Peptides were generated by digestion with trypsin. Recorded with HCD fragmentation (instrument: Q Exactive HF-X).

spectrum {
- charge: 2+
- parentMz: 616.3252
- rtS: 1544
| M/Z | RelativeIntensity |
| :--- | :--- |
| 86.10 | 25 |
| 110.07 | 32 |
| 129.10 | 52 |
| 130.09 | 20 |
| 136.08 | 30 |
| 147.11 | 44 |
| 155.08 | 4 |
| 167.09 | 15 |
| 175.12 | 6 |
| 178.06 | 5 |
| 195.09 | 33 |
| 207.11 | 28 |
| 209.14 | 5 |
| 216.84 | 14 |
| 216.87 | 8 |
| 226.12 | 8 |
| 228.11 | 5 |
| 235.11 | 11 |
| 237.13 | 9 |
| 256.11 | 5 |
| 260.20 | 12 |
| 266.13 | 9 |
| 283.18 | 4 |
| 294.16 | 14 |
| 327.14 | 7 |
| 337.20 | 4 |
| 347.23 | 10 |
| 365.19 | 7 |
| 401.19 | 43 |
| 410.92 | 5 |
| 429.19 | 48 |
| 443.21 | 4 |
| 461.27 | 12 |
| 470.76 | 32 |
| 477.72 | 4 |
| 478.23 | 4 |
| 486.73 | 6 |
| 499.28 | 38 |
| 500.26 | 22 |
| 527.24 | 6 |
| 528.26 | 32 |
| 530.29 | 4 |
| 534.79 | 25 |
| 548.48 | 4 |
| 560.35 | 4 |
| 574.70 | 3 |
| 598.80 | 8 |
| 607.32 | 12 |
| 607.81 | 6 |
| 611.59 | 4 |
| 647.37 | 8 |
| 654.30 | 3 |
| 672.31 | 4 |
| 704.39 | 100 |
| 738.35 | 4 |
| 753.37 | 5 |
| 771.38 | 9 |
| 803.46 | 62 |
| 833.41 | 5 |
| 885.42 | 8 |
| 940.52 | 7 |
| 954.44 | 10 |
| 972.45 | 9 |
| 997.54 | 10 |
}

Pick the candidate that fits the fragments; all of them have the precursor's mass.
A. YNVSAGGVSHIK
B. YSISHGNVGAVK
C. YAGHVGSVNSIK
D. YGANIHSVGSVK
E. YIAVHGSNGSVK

YAGHVGSVNSIK, listed as C.

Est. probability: 99%
Interpreted peaks:
- L/I immonium, 86.10
- H immonium, 110.07
- y1-H2O, 129.10
- y1-NH3, 130.09
- Y immonium, 136.08
- y1, 147.11
- internal GH-CO, 167.09
- internal GH, 195.09
- a2, 207.11
- internal HV-CO, 209.14
- b2, 235.11
- internal HV, 237.13
- y2, 260.20
- internal AGH, 266.13
- internal GHV, 294.16
- y3, 347.23
- internal AGHV, 365.19
- a4, 401.19
- b4, 429.19
- b9++, 443.21
- y4, 461.27
- y9++, 470.76
- b10-H2O++, 477.72
- b10++, 486.73
- y10++, 499.28
- a5, 500.26
- b5, 528.26
- y11++, 534.79
- y5, 560.35
- precursor-H2O++, 607.32
- precursor-NH3++, 607.81
- y6, 647.37
- b7-H2O, 654.30
- b7, 672.31
- y7, 704.39
- b8-H2O, 753.37
- b8, 771.38
- y8, 803.46
- b9, 885.42
- y9, 940.52
- b10-H2O, 954.44
- b10, 972.45
- y10, 997.54